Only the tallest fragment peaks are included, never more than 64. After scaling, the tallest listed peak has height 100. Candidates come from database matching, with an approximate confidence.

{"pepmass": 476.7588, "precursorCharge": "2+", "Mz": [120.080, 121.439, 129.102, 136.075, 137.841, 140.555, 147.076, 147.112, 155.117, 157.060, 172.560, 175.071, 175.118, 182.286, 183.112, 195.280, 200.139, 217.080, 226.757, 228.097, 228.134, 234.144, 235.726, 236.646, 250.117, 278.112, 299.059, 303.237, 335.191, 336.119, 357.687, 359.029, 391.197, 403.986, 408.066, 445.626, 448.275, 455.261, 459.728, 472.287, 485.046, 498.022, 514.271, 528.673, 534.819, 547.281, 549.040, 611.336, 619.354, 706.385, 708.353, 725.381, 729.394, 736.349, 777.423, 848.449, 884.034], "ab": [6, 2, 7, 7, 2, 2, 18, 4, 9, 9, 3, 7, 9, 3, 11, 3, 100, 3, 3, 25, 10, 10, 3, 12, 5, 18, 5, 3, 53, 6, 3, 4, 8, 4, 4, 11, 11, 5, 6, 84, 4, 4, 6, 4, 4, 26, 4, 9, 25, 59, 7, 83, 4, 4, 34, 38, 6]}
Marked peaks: y1 at 147.11, y2 at 234.14, y3 at 335.19, y4 at 448.28, y5 at 611.34, y6 at 725.38, b2 at 228.13, y1-H2O at 129.10, y6-NH3 at 708.35, a2 at 200.14, internal INY at 391.20, imm Y at 136.08
Call: NINYITSK
Confidence: 99%
Modified residues: none
Theoretical neutral mass: 951.5025 Da
Precursor error: +0.5 ppm
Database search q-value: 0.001
Observed mass: 951.503 Da

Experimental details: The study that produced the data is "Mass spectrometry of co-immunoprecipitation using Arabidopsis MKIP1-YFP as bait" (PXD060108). The sample derives from Arabidopsis thaliana. The sample: strain: Col-0; extract: anti-YFP co-immunoprecipitate. Proteins were proteolysed with trypsin. Instrument of acquisition: Q Exactive. Charge deconvolution was applied to those fragments whose charge was readable.